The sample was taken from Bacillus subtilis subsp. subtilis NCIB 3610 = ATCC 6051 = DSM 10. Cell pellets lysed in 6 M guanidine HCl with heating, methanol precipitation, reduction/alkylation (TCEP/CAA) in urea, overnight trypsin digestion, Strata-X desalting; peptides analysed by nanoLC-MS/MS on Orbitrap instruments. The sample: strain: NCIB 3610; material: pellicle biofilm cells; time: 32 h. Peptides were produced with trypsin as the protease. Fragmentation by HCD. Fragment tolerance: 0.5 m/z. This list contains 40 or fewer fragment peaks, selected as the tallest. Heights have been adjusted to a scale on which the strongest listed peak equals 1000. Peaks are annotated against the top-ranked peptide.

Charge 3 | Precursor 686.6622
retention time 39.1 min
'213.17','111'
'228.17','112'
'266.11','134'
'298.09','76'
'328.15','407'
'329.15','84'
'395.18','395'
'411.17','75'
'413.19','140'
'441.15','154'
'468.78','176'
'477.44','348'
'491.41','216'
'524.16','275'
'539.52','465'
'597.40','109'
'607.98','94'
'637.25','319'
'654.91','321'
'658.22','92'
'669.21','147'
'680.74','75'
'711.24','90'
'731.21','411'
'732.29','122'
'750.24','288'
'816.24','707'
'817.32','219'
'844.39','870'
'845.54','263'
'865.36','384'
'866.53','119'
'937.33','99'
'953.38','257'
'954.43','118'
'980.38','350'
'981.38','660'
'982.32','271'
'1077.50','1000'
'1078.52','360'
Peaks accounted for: y3 +GYR (395.18); y4 +E (524.16); y5 +I (637.25); y6 +L (750.24); y7 +D (865.36); y8 +D (980.38); y9 +P (1077.50); y10^2 +H (607.98); b6 (731.21); b7 +L (844.39); b8 +H (981.38); b8^2 (491.41); b10^2 +PD (597.40); b11^2 +D (654.91); b12^2 +L (711.24); y9^2 or b9^2 (539.52); p-H2O^3 (680.74); b7 iso1 (845.54); y7 iso1 (866.53); b8 iso1 (982.32); y9 iso1 (1078.52)
Suggested sequence: [Gln->pyro-Glu]-QGYRENLHPDDLIEGYR [near certain, 99%]
PTMs: cyclisation to pyroglutamate on the N-terminus; Chemical formula: C90H132N26O30; Calculated mass: 2056.9603 Da; Error: +2.2 ppm; Explained intensity: 67%; Backbone bonds with an ion: 9 of 16; Organism: Bacillus subtilis; Precursor neutral mass: 2056.965 Da